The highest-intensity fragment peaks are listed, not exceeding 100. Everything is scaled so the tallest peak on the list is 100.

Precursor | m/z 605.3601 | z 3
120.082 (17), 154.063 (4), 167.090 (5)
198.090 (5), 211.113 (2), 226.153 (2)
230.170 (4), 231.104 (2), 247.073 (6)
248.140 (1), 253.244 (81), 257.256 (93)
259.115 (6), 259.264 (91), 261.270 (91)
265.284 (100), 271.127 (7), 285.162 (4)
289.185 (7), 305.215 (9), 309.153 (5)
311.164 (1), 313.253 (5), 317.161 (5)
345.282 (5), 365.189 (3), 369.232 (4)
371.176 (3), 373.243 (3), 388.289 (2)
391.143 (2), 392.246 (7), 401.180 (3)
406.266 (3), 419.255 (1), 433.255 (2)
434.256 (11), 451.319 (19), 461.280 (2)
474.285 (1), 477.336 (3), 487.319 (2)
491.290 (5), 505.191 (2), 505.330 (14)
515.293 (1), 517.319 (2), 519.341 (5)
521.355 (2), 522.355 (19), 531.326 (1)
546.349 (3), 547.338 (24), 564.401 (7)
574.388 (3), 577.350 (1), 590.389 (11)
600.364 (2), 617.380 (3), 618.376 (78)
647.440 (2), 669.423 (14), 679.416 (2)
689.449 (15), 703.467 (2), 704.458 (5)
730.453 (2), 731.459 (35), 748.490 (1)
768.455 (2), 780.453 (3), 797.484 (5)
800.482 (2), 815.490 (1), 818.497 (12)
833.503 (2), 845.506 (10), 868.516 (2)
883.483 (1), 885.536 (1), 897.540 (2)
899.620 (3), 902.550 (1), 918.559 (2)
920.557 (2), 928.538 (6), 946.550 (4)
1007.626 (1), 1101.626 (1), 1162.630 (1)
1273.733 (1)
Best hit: (tmtpro)-ELALNTAQFAK(tmtpro)
Posterior probability: 0.99
Explained intensity: 30%
Cleavages seen: 10 of 10
Protein match: Sorting nexin-1 (Snx1, G3H530)
Protein positions: 339-349
Taxon: Cricetulus griseus
Residues whose order the peaks leave open: none
Peaks accounted for: 120.082 (immonium F), 305.215 (whole tag), 434.256 (b1), 451.319 (y1), 505.330 (y2-NH3), 519.341 (a2), 522.355 (y2), 547.338 (b2), 600.364 (b3-H2O), 618.376 (b3), 669.423 (y3), 703.467 (a4), 731.459 (b4), 780.453 (y4-NH3), 797.484 (y4), 845.506 (b5), 868.516 (y5), 918.559 (a6), 928.538 (b6-H2O), 946.550 (b6)

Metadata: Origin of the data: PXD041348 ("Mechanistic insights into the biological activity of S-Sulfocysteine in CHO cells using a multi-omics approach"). The sample analysed here came from Cricetulus griseus. Experimental condition: run type: fraction series; strain: CHO-K1 GS; material: cells; extract: tryptic peptides, high pH reversed-phase fraction; fraction: fraction 3. The digestion used trypsin. Instrument: timsTOF Pro.